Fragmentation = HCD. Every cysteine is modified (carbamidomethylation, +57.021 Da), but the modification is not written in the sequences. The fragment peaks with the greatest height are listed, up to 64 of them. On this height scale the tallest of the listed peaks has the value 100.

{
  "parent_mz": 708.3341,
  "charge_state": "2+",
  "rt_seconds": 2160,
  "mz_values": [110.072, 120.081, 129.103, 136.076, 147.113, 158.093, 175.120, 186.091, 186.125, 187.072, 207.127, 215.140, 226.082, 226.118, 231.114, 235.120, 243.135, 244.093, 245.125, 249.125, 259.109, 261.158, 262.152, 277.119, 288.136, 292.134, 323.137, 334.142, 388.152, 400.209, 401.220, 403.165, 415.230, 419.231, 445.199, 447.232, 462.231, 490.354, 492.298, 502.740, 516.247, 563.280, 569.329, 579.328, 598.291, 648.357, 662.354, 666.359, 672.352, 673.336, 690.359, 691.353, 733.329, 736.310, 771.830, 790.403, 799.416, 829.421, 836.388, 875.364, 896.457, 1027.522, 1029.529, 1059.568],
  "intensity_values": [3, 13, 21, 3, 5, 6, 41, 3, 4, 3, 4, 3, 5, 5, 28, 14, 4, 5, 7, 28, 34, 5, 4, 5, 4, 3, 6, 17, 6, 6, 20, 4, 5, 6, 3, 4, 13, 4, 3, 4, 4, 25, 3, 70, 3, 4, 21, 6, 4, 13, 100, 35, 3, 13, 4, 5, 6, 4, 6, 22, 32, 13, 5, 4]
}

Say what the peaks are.
  110.072 imm(H)
  120.081 imm(F)
  129.103 y1-H2O
  147.113 y1
  249.125 a2
  259.109 b2-H2O
  261.158 y2
  277.119 b2
  388.152 b3-H2O
  400.209 y7^2+
  445.199 y4-NH3
  462.231 y4
  563.280 y5
  662.354 y6
  736.310 b6-H2O
  799.416 y7
  896.457 y8

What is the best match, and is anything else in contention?
EFENPHVTSNNK (99%)